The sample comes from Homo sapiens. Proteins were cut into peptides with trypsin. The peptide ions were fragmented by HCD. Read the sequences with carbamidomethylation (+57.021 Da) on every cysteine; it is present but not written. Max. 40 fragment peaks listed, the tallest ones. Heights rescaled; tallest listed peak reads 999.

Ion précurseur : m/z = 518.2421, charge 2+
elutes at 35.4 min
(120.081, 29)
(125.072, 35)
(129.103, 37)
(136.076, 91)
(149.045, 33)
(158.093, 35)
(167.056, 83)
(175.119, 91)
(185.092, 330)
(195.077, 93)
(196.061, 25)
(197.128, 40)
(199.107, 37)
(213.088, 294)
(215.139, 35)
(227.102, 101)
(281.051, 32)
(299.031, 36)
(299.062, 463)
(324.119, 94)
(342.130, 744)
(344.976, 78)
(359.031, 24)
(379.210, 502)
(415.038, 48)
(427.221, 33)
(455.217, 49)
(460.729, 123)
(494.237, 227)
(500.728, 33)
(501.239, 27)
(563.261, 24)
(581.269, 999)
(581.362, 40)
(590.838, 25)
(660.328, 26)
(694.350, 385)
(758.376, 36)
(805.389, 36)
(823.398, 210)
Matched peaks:
175.119,y1 +R
379.210,y3 +GF
494.237,y4 +N[+0.9840]
581.269,y5 +S
694.350,y6 +I
823.398,y7 +E
460.729,y8²⁺ +P
213.088,b2 +DP
342.130,b3 +E
455.217,b4 +I
158.093,y1-NH3
563.261,y5-H2O
805.389,y7-H2O
195.077,b2-H2O
324.119,b3-H2O
185.092,a2
427.221,a4
199.107,PE-CO internal
227.102,PE internal
120.081,Imm-F
Leading candidate: DPEISN[+0.9840]GFR
Posterior probability: 99%
Molecular formula: C44H66N12O17
Precursor mass error: +2.7 ppm
From protein: Sestrin-3 (SESN3, P58005)
Residues: 217-225
Precursor neutral mass: 1034.470 Da
Order not shown by the fragments: G7-F8